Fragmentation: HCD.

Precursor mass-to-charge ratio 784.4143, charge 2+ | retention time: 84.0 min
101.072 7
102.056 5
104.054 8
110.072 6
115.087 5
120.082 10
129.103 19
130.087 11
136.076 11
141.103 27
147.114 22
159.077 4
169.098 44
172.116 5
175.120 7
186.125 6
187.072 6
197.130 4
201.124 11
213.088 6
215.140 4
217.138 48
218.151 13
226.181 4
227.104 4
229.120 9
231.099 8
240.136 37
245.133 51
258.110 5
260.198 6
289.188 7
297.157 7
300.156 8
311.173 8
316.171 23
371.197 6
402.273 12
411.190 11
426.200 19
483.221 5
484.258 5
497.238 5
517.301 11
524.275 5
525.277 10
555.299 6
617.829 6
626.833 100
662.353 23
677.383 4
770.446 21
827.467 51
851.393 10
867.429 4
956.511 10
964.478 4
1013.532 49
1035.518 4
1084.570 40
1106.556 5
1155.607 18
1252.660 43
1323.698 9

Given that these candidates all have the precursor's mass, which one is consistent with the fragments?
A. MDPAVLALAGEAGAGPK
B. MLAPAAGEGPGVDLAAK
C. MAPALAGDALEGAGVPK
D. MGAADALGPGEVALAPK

B - MLAPAAGEGPGVDLAAK.

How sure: 99%
Assignments:
ion	m/z
E immonium	102.056
M immonium	104.054
y1-H2O	129.103
y1-NH3	130.087
int. AP-CO	141.103
y1	147.114
int. GE-CO	159.077
int. AP	169.098
int. GE	187.072
y2-NH3	201.124
a2	217.138
y2	218.151
int. DL	229.120
int. APA	240.136
b2	245.133
int. AGE	258.110
y3	289.188
int. PAAG	297.157
int. DLA	300.156
int. APAA	311.173
b3	316.171
int. DLAA	371.197
y4	402.273
int. PAAGE	426.200
int. PAAGEG	483.221
b5	484.258
y5	517.301
b6	555.299
y14-H2O 2+	617.829
y14 2+	626.833
y15 2+	662.353
y8	770.446
y9	827.467
y10	956.511
y11	1013.532
y12	1084.570
y13	1155.607
y14	1252.660
y15	1323.698